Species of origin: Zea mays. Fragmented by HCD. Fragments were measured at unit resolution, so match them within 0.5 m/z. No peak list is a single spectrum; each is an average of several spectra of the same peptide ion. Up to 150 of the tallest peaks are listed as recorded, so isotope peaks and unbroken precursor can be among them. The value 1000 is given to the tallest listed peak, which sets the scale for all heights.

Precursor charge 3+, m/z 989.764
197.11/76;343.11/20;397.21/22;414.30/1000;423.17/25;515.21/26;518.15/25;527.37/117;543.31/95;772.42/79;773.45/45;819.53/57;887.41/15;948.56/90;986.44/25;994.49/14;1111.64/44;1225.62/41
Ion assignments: 414.30 -> y(4)+, 527.37 -> y(5)+, 819.53 -> y(7)+, 948.56 -> y(8)+, 1111.64 -> y(9)+, 1225.62 -> y(10)+, 423.17 -> b(4)+, 397.21 -> y(4)-NH3+
Best match: S(+79.97)AIAASSAAAASNSDEEENYEEYIPVAK (20%) / SAIAAS(+79.97)SAAAASNSDEEENYEEYIPVAK (20%) / SAIAASS(+79.97)AAAASNSDEEENYEEYIPVAK (15%) / SAIAASSAAAASNS(+79.97)DEEENYEEYIPVAK (15%)